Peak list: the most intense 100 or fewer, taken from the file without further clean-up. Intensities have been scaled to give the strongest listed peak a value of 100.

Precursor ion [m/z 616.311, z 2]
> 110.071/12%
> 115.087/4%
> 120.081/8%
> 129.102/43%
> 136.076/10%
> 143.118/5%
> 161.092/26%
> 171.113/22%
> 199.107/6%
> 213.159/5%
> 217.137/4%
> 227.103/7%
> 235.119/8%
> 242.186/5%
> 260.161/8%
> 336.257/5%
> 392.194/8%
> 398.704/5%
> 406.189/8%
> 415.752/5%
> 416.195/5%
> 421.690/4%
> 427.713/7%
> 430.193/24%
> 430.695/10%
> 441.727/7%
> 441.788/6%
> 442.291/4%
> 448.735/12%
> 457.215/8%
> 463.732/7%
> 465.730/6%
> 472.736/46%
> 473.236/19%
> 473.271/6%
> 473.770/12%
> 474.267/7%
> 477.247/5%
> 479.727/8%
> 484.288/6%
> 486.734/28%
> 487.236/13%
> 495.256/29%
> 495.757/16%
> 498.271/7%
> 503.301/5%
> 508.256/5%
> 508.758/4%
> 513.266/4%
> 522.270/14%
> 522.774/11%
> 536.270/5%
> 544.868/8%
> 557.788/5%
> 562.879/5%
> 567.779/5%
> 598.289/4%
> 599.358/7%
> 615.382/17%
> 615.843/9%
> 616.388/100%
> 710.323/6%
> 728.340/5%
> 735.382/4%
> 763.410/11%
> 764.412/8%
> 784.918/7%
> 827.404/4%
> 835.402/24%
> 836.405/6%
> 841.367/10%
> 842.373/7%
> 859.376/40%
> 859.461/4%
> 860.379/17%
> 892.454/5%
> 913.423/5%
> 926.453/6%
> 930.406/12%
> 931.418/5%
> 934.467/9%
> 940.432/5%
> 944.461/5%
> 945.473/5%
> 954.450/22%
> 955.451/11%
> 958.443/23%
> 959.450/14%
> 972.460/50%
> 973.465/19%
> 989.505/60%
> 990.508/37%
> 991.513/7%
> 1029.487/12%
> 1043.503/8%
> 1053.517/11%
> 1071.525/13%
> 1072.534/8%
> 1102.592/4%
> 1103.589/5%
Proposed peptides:
* HPKYSDMIVAA [99%]
Mods: none; Chemical formula: C55H86N14O16S; Intensity explained: 30%; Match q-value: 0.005; Organism: Homo sapiens; Neutral mass: 1230.607 Da
Explained peaks:
161.092 → y2
260.161 → y3
235.119 → b2
728.340 → b6
859.376 → b7
430.193 → b7²⁺
972.460 → b8
486.734 → b8²⁺
1071.525 → b9
536.270 → b9²⁺
710.323 → b6-H2O
841.367 → b7-H2O
954.450 → b8-H2O
1053.517 → b9-H2O
944.461 → a8
110.071 → immonium H
136.076 → immonium Y
430.695 → b7²⁺ M+1
487.236 → b8²⁺ M+1
842.373 → b7-H2O M+1
860.379 → b7 M+1
945.473 → a8 M+1
955.451 → b8-H2O M+1
973.465 → b8 M+1
1072.534 → b9 M+1

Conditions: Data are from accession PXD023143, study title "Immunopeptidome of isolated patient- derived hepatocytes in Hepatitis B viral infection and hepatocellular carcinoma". Sample: Homo sapiens. The study maps HLA class I peptides presented by primary hepatocytes isolated from liver tissue of patients with HBV infection and/or hepatocellular carcinoma, to find HBV-derived and tumour-associated antigen peptides for immunotherapy. Hepatocytes from tumour-free and tumour tissues were isolated without perfusion, HLA-I complexes were immunoprecipitated, and the eluted peptides were identified by LC-MS/MS. Protease digestion: not performed. Spectra were recorded on Orbitrap Fusion Lumos using HCD fragmentation.